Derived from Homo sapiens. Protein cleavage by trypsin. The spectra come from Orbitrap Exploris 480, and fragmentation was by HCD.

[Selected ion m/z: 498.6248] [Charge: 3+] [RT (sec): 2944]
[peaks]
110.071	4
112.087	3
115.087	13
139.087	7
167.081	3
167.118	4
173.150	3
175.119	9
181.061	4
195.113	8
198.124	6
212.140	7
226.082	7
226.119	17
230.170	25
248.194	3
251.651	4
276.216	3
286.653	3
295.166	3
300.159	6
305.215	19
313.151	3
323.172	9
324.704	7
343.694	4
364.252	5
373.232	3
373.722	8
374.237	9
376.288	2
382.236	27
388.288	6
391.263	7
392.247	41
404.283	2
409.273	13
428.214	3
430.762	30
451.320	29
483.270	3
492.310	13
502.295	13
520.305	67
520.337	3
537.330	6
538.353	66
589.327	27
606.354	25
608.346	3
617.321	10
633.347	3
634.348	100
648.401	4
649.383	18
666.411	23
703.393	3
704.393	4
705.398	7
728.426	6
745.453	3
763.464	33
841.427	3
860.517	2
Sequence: [TMTpro]-SQNPPQSK[TMTpro] (almost certain, 99%)
Calculated mass: 1492.8495 Da
Mass error: +2.1 ppm
Bonds covered: 7 of 7
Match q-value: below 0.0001
Stretches of unproven order: none
Fragment assignments: internal PP-CO (167.118) | internal PP (195.113) | internal PQ-CO (198.124) | internal PQ (226.119) | cleaved tag (305.215) | internal PQS (313.151) | internal PPQ (323.172) | y3-H2O++ (324.704) | a1+ (364.252) | y4-H2O++ (373.232) | y4-NH3++ (373.722) | y4++ (382.236) | b1+ (392.247) | y5++ (430.762) | y1+ (451.320) | a2+ (492.310) | b2-H2O+ (502.295) | b2+ (520.305) | y2-H2O+ (520.337) | y2+ (538.353) | a3+ (606.354) | b3-NH3+ (617.321) | b3+ (634.348) | y3-H2O+ (648.401) | y3-NH3+ (649.383) | y3+ (666.411) | y4-H2O+ (745.453) | y4+ (763.464) | y5+ (860.517)